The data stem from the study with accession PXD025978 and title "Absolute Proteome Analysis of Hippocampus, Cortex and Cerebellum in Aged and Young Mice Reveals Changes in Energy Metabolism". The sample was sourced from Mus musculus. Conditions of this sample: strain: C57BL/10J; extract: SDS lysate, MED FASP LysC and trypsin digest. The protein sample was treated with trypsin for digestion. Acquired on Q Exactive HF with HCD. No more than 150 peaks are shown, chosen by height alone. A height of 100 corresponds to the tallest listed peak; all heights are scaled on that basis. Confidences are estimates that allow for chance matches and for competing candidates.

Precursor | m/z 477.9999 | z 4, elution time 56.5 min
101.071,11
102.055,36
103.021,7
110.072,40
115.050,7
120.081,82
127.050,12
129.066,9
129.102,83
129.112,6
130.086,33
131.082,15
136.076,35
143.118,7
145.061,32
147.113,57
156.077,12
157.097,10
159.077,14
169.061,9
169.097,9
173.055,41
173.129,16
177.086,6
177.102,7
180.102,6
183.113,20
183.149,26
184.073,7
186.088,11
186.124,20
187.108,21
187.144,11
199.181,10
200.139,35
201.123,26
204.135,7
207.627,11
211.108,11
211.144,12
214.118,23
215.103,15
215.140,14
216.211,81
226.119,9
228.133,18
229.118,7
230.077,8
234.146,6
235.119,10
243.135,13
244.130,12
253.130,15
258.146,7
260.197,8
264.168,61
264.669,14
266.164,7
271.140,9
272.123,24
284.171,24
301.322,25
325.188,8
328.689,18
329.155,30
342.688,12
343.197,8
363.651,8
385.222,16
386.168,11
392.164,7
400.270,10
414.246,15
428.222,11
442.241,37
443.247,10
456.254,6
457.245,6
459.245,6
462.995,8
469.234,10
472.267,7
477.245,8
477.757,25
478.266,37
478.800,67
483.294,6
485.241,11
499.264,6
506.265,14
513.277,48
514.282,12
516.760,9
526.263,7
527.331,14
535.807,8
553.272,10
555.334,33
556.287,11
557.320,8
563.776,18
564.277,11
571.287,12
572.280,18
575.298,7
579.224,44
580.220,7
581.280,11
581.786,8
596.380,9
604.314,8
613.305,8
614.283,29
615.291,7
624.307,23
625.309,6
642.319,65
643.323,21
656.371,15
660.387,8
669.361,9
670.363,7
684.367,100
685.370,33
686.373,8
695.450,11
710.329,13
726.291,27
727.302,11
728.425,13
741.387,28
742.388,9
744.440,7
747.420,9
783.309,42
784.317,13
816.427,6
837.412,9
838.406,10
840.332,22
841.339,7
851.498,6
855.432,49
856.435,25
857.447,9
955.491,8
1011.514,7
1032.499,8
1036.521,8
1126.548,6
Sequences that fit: {"GDRILEVN(+0.98)GVNVEGATHK": "99%"}
Formula: C80H133N25O29; Share of listed intensity explained: 41%; Bond coverage: 15 of 17; From protein: Sorting nexin-27 (Snx27, Q3UHD6); Location: 96-113; Neutral mass: 1907.970 Da
What each peak is: 102.055 = immonium E; 110.072 = immonium H; 129.102 = y1-H2O; 129.112 = immonium R; 130.086 = y1-NH3; 145.061 = a2; 147.113 = y1; 156.077 = b3-H2O++; 173.055 = b2; 271.140 = internal GVN; 272.123 = internal VN(+0.98)G; 284.171 = y2; 329.155 = b3; 342.688 = b6++; 385.222 = y3; 386.168 = internal N(+0.98)GVN; 414.246 = a4; 428.222 = y8++; 442.241 = b4; 443.247 = b4 isotope; 456.254 = y4; 469.234 = b9-H2O++; 506.265 = y10++; 513.277 = y5; 514.282 = y5 isotope; 563.776 = y11++; 564.277 = y11++ isotope; 604.314 = y12-H2O++; 613.305 = y12++; 624.307 = y6-H2O; 625.309 = y6-H2O isotope; 642.319 = y6; 643.323 = y6 isotope; 656.371 = a6; 684.367 = b6; 685.370 = b6 isotope; 686.373 = b6 2nd isotope; 741.387 = y7; 742.388 = y7 isotope; 837.412 = y8-H2O; 838.406 = y8-NH3; 855.432 = y8; 856.435 = y8 isotope; 955.491 = b9; 1011.514 = y10; 1126.548 = y11